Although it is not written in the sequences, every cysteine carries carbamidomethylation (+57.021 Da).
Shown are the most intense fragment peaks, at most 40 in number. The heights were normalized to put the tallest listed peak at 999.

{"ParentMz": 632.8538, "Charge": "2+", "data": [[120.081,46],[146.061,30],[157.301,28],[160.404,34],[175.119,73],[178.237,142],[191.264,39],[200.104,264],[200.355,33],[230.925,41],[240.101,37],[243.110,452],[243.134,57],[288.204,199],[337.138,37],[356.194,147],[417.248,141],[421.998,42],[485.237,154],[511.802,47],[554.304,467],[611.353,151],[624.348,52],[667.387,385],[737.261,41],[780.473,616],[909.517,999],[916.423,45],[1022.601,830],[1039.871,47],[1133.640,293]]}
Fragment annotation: 175.119 y1 | 243.110 b2 | 243.134 LE internal | 288.204 y2 | 356.194 b3 | 417.248 y3 | 485.237 b4 | 511.802 y8++ | 554.304 y4 | 624.348 prec-NH3++ | 667.387 y5 | 780.473 y6 | 909.517 y7 | 1022.601 y8 | 1133.640 y9-NH3
Putative peptide: (+43.01)-AQLELLHELR
Confidence: fairly high, 85%
Modifications: carbamylation on the N-terminus
Molecular formula: C55H93N17O17
Mass error: -0.4 ppm
Precursor neutral mass: 1263.693 Da
Residues whose order the peaks leave open: A1-Q2

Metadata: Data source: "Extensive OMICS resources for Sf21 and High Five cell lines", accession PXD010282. Species in the dataset: Spodoptera frugiperda and Trichoplusia ni. Conditions of this sample: strain: High Five; material: cells; extract: tryptic peptides, high pH reversed-phase prefractionated; method: MaxQuant Andromeda peak list, HCD FTMS. The protease here was trypsin. Note that fragments of known charge are reported as if singly charged.